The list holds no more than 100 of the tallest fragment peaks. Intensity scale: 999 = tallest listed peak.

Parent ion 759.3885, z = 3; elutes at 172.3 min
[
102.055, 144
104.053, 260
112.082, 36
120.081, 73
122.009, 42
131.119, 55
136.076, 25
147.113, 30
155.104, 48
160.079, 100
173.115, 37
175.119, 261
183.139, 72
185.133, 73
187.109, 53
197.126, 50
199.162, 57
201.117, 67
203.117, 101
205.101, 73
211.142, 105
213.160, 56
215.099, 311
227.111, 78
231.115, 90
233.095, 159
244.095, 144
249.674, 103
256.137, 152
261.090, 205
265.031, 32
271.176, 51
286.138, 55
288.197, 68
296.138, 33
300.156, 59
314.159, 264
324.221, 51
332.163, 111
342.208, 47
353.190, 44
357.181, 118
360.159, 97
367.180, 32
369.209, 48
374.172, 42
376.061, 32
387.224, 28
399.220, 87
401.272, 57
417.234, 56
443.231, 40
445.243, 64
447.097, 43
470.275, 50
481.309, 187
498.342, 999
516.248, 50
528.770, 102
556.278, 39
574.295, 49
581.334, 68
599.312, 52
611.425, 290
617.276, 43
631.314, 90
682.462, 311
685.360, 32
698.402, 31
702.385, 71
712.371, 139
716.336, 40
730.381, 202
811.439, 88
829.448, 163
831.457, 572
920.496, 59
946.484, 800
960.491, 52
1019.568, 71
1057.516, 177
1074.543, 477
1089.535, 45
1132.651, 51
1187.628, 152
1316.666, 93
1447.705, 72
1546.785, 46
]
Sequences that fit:
1. MTVLEGVVMELQDC[Methylthio]ALPLLR | 99%
Modifications: methylthio (MMTS) blocking on C14; Calculated monoisotopic mass: 2275.1448 Da; Error: -0.5 ppm; Share of listed intensity explained: 68%; Cleavages seen: 16 of 19; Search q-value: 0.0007; Species: Gallus gallus; Observed mass: 2275.144 Da; Termini: one end was not made by the enzyme; Residues the ladder does not order: M1-T2, P17-L19
Fragment ions: 175.119: y1, 498.342: y4, 249.674: y4^2, 611.425: y5, 682.462: y6, 831.457: y7, 946.484: y8, 1074.543: y9, 1187.628: y10, 1316.666: y11, 1447.705: y12, 1546.785: y13, 233.095: b2, 332.163: b3, 445.243: b4, 574.295: b5, 631.314: b6, 730.381: b7, 829.448: b8, 960.491: b9, 1089.535: b10, 271.176: y2-NH3, 481.309: y4-NH3, 1057.516: y9-NH3, 528.770: y9-H2O^2, 556.278: b5-H2O, 712.371: b7-H2O, 811.439: b8-H2O, 205.101: a2, 702.385: a7, 213.160: int VL, 231.115: int VM, 261.090: int ME, 265.031: int DC[Methylthio], 286.138: int EGV, 300.156: int LEG, 360.159: int VME, 374.172: int MEL, 102.055: imm(E), 104.053: imm(M)

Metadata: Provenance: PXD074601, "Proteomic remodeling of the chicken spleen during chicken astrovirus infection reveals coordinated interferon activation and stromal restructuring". Source organism: Gallus gallus. Recorded for this sample: strain: specific-pathogen-free White Leghorn; material: spleen; time: 4 days post-infection. The protein sample was treated with trypsin for digestion. The data come from Q Exactive.